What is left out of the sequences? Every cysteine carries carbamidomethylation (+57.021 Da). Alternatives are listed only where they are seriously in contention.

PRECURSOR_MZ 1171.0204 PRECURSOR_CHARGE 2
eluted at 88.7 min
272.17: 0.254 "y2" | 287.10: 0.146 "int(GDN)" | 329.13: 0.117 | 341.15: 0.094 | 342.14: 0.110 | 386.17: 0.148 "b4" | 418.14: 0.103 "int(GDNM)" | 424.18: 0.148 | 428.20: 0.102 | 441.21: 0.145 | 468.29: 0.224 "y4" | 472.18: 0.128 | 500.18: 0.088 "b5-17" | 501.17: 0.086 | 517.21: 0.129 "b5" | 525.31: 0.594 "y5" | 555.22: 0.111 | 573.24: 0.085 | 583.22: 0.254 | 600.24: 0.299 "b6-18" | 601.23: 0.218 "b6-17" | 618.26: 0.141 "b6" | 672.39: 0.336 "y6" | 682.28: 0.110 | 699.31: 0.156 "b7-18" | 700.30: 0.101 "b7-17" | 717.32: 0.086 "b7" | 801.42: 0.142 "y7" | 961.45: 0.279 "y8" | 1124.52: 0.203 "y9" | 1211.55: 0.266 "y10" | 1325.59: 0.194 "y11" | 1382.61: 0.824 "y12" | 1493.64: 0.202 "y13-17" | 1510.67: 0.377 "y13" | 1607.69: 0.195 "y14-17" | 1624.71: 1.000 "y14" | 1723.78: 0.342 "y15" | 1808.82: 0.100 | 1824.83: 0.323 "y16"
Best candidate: VGDNMTVNQGNSYCEFGPVRP
Posterior probability: 99%
Other contenders: none found
PTMs: only the fixed ones
Chemical formula: C98H149N29O34S2
Precursor mass error: -0.0 ppm
Explained intensity: 82%
Backbone bonds with an ion: 15 of 20
Protein: Uncharacterized protein (SPO1751, Q5LSL6)
Organism: Ruegeria pomeroyi
Precursor neutral mass: 2340.026 Da
Order not shown by the fragments: V1-N4, P18-V19, R20-P21

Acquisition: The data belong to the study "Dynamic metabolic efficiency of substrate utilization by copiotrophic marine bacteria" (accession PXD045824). The study's record names Alteromonas macleodii and Ruegeria pomeroyi DSS-3. Sample details: strain: DSS-3; material: cells; medium: acetate. Peptides were generated by digestion with trypsin. The peptides were measured on Orbitrap Fusion.